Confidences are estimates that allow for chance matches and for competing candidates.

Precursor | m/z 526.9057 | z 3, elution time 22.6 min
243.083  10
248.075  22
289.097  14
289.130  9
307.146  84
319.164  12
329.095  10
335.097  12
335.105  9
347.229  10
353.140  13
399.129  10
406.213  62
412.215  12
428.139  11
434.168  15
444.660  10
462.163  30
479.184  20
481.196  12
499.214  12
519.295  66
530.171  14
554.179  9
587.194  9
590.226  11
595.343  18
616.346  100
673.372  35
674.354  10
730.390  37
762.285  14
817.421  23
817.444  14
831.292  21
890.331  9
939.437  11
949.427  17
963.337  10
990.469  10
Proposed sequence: VDSC[Carbamidomethyl]QGDSGGPLVC[Carbamidomethyl]K - 99%
PTMs: carbamidomethylation on C4 and carbamidomethylation on C14; Calculated monoisotopic mass: 1577.6814 Da; Intensity explained: 63%; Bonds covered: 9 of 14; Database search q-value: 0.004; Precursor neutral mass: 1577.695 Da; Order taken from the database: V1-C4, G6-D7, C14-K15
Annotation: internal C[Carbamidomethyl]Q at 289.097 | y(2)-H2O at 289.130 | y(2) at 307.146 | y(3) at 406.213 | a(4) at 434.168 | b(4) at 462.163 | y(4) at 519.295 | b(5) at 590.226 | y(5) at 616.346 | y(6) at 673.372 | y(7) at 730.390 | b(7) at 762.285 | y(8) at 817.421 | b(8)-H2O at 831.292 | b(10) at 963.337

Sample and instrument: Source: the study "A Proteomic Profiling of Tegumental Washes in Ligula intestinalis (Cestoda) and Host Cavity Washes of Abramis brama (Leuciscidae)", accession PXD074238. Recorded for this sample: extract: PBS wash with protease inhibitors. The peptides result from digestion with trypsin. The instrument in this experiment was timsTOF Pro.